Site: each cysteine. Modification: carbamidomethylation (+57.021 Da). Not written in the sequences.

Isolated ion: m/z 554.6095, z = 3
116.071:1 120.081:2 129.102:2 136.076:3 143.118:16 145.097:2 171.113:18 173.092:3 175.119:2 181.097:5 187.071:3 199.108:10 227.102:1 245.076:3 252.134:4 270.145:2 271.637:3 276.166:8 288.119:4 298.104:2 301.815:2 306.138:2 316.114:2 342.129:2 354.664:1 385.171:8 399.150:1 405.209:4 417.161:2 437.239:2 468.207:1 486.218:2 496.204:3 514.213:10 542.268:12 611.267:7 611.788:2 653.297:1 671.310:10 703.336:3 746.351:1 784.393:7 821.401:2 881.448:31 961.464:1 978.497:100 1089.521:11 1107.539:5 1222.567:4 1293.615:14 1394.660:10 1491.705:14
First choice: AVPTADEPPLEHETR
Confidence: 0.99
PTMs: none | Error: +0.6 ppm | Explained intensity: 94% | Bond coverage: 13 of 14 | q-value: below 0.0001 | Protein match: Uncharacterized protein (SMACR_07515, A0A8S9A0Z1) | Protein positions: 89-103 | Species: Sordaria macrospora | Observed mass: 1660.807 Da | Residues the ladder does not order: A1-V2
Peak identities:
  143.118 a2
  145.097 int(TA-CO)
  171.113 b2
  173.092 int(TA)
  175.119 y1
  181.097 int(PT-H2O)
  187.071 int(AD)
  199.108 int(PT)
  227.102 int(EP)
  245.076 int(DE)
  252.134 int(PTA-H2O)
  270.145 int(PTA)
  271.637 y4++
  276.166 y2
  288.119 int(TAD)
  298.104 int(ADE-H2O)
  316.114 int(ADE)
  342.129 int(DEP)
  385.171 int(PTAD)
  405.209 y3
  417.161 int(TADE)
  437.239 int(EPPL)
  514.213 int(PTADE)
  542.268 y4
  611.267 int(PTADEP)
  611.788 y10++
  653.297 y5-H2O
  671.310 y5
  703.336 int(PPLEHE)
  746.351 y13++
  784.393 y6
  881.448 y7
  961.464 y8-NH3
  978.497 y8
  1089.521 y9-H2O
  1107.539 y9
  1222.567 y10
  1293.615 y11
  1394.660 y12
  1491.705 y13

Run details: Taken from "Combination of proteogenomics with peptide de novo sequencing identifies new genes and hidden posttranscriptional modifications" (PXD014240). Sample species: Sordaria macrospora. Sample details: strain: R19027 (wild type); genotype: wild type; genome: PRJNA391581; material: mycelium; time: 7 days; medium: BMM liquid medium; method: trypsin digestion, pH 8. The digest was prepared with trypsin.